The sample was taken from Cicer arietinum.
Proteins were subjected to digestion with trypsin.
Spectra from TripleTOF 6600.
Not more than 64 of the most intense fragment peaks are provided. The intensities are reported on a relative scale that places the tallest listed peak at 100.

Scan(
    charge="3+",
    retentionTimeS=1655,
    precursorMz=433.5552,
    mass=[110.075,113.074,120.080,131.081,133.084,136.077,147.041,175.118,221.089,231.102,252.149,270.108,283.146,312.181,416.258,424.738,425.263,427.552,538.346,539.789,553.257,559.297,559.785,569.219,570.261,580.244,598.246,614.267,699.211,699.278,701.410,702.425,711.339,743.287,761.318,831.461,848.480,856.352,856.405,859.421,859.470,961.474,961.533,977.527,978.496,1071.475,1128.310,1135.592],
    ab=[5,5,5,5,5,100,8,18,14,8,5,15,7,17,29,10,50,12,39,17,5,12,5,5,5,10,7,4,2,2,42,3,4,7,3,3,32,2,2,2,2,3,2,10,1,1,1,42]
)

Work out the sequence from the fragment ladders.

Since the precursor at m/z 433.5552 has charge 3+, its neutral mass is 1297.644 Da.

Start at 19.018 (water plus a proton) and follow the y series from the C-terminus:
y1 175.118: +156.100 = R
y2 312.181: +137.063 = H
y3 425.263: +113.082 = L/I
y4 538.346: +113.083 = L/I
y5 701.410: +163.064 = Y
y6 848.480: +147.070 = F
y7 977.527: +129.047 = E
y9 1135.592: +158.065 = a gap consistent with A + S, or G + T
Step from the last y ion to MH+: 163.06 = Y

b ions, from the N-terminus, starting at a proton (1.007):
b2 221.089: +220.082 = a gap consistent with G + Y
b? 598.246: +377.157 = a stretch that the mass alone does not identify
b? 761.318: +163.072 = Y

Across the two ladders, b 221.089 to the complement of y 1135.592: 57.02 = G
Across the two ladders, b 221.089 to the complement of y 977.527: 101.04 = T

For the matched peptide, YGTEFYILHR, the calculated mass is 1297.646 Da. The masses do not tell L from I, so that choice is not read from the ladders.

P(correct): 99%
Peak identities:
- y1, 175.118
- y2, 312.181
- y3, 425.263
- y4, 538.346
- y5, 701.410
- y6, 848.480
- y6++, 424.738
- y7, 977.527
- y8++, 539.789
- y9, 1135.592
- b2, 221.089
- b5, 598.246
- b6, 761.318
- y6-NH3, 831.461
- y9-H2O++, 559.297
- y9-NH3++, 559.785
- b5-H2O, 580.244
- a5, 570.261
- precursor-H2O+++, 427.552
- F immonium, 120.080
- Y immonium, 136.077